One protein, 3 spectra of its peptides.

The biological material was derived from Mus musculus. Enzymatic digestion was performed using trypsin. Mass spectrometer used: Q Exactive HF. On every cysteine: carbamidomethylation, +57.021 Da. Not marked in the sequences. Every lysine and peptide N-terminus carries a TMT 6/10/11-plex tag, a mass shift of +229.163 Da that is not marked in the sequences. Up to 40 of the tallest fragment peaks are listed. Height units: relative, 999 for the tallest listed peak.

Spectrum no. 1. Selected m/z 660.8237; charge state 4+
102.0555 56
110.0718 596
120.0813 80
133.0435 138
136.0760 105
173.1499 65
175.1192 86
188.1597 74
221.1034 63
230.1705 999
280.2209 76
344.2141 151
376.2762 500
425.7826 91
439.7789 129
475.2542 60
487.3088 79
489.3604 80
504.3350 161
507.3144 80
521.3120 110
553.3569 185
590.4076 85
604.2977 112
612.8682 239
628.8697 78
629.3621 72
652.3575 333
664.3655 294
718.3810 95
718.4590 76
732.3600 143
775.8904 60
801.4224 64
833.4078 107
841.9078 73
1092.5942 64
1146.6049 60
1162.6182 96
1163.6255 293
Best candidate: KQYYFDCSCEHCQK (confident, 99%)
Matched peaks:
m/z 102.0555: imm E
m/z 110.0718: imm H
m/z 120.0813: imm F
m/z 133.0435: imm C(cam)
m/z 136.0760: imm Y
m/z 230.1705: tag ion
m/z 376.2762: y1
m/z 439.7789: b3++
m/z 487.3088: y2-NH3
m/z 504.3350: y2
m/z 521.3120: b4++
m/z 652.3575: b6++
m/z 664.3655: y3
m/z 775.8904: b8++
m/z 801.4224: y4
Probable second peptide in the scan: NMEQTIK [z=2] - b2 475.2542, y2 489.3604, y3 590.4076, b3 604.2977, b4 732.3600, b5 833.4078

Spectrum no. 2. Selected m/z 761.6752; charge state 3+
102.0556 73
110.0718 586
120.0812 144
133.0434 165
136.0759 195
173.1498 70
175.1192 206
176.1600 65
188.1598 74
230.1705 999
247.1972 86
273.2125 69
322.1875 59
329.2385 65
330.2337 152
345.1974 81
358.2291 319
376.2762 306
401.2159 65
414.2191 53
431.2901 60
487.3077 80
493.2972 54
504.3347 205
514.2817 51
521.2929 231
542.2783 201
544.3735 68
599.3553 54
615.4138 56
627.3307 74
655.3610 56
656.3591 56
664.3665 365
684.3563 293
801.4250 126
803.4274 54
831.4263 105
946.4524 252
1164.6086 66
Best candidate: QYYFDCSCEHCQK (confident, 99%)
Matched peaks:
m/z 102.0556: imm E
m/z 110.0718: imm H
m/z 120.0812: imm F
m/z 133.0434: imm C(cam)
m/z 136.0759: imm Y
m/z 230.1705: tag ion
m/z 330.2337: a1
m/z 358.2291: b1
m/z 376.2762: y1
m/z 401.2159: y4++
m/z 487.3077: y2-NH3
m/z 493.2972: a2
m/z 504.3347: y2
m/z 521.2929: b2
m/z 656.3591: a3
m/z 664.3665: y3
m/z 684.3563: b3
m/z 801.4250: y4
m/z 803.4274: a4
m/z 831.4263: b4
m/z 946.4524: b5

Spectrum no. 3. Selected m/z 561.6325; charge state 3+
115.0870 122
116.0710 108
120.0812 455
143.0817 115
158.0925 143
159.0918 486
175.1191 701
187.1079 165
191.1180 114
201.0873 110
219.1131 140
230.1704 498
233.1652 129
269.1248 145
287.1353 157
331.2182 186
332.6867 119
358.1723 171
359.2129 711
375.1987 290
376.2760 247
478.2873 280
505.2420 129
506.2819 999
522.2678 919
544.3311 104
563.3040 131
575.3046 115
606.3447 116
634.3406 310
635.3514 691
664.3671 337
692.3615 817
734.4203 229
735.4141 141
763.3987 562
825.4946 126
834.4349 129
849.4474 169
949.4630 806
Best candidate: EFWAADVIFAER (confident, 99%)
Matched peaks:
m/z 115.0870: internal AA-CO
m/z 120.0812: imm F
m/z 143.0817: internal AA
m/z 158.0925: y1-NH3
m/z 159.0918: imm W
m/z 175.1191: y1
m/z 191.1180: internal FA-CO
m/z 201.0873: internal AE
m/z 219.1131: internal FA
m/z 230.1704: tag ion
m/z 287.1353: y2-NH3
m/z 331.2182: a1
m/z 358.1723: y3-NH3
m/z 359.2129: b1
m/z 375.1987: y3
m/z 478.2873: a2
m/z 505.2420: y4-NH3
m/z 506.2819: b2
m/z 522.2678: y4
m/z 635.3514: y5
m/z 664.3671: a3
m/z 692.3615: b3
m/z 734.4203: y6
m/z 763.3987: b4
m/z 834.4349: b5
m/z 849.4474: y7
m/z 949.4630: b6

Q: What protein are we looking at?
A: Histone-lysine N-methyltransferase Smyd1 (Smyd1, P97443).

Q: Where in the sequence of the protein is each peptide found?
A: EFWAADVIFAER (26-37), KQYYFDCSCEHCQK (268-281), QYYFDCSCEHCQK (269-281).

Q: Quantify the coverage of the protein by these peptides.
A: Coverage = 26/490 residues = 5%.